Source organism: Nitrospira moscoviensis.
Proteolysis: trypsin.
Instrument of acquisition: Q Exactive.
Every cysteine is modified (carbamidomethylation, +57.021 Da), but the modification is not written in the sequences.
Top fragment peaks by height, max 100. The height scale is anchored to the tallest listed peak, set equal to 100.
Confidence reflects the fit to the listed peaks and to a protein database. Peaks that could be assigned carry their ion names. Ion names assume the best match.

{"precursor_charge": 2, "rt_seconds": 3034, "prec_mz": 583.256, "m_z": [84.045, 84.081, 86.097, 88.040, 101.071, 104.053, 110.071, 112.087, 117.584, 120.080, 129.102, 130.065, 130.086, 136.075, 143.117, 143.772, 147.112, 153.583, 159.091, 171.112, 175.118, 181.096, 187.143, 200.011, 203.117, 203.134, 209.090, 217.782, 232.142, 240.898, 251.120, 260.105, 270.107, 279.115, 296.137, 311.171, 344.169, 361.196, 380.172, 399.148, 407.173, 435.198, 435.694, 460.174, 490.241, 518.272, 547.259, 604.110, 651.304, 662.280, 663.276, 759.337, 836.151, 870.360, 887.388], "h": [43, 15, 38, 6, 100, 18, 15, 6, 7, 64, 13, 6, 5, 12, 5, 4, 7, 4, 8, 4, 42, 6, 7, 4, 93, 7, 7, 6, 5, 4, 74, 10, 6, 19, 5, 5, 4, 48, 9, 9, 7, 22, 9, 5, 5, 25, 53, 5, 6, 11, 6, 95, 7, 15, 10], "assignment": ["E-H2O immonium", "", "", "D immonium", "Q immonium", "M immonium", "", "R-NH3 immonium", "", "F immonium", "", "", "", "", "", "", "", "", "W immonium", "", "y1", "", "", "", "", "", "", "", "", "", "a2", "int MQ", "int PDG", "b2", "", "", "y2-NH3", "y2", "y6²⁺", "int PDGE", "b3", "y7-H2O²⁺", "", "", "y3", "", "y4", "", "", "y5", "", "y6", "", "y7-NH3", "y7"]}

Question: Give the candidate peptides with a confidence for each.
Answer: FMQPDGEWR
Probability correct: 0.99
Could also be: n/a

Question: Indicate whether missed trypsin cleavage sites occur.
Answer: None.

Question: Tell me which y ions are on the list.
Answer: y1, y2, y3, y4, y5, y6 and y7.

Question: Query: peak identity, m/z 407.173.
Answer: The annotation at m/z 407.173 is b3, which stands for the first 3 residues (FMQ), charge 1+.